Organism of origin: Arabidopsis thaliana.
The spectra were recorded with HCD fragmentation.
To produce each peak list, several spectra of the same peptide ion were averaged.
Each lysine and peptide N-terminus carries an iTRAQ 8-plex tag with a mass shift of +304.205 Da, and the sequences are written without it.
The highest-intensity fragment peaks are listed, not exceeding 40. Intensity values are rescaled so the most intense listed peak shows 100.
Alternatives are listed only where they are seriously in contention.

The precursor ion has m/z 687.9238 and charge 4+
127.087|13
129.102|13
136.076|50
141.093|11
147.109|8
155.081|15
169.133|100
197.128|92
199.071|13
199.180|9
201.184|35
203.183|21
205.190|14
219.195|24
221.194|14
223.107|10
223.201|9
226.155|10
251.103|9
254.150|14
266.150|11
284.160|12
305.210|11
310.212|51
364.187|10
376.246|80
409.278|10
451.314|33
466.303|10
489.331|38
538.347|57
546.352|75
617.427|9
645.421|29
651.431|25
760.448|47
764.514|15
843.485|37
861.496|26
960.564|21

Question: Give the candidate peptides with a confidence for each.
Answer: ALGVDTVPVLVGPVSYLLLSK (prob. 99%)

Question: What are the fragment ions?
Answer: 451.314 [y1] | 538.347 [y2] | 651.431 [y3] | 764.514 [y4] | 376.246 [b1] | 489.331 [b2] | 546.352 [b3] | 645.421 [b4] | 760.448 [b5] | 861.496 [b6] | 960.564 [b7] | 843.485 [b6-H2O] | 617.427 [a4] | 127.087 [internal GP-CO] | 155.081 [internal GP] | 169.133 [internal VP-CO] | 197.128 [internal VP] | 223.107 [internal SY-CO] | 251.103 [internal SY] | 254.150 [internal VGP] | 266.150 [internal PVS-H2O] | 284.160 [internal PVS] | 310.212 [internal PVL] | 364.187 [internal SYL] | 409.278 [internal VPVL] | 466.303 [internal PVLVG] | 136.076 [imm(Y)] | 305.210 [cleaved tag]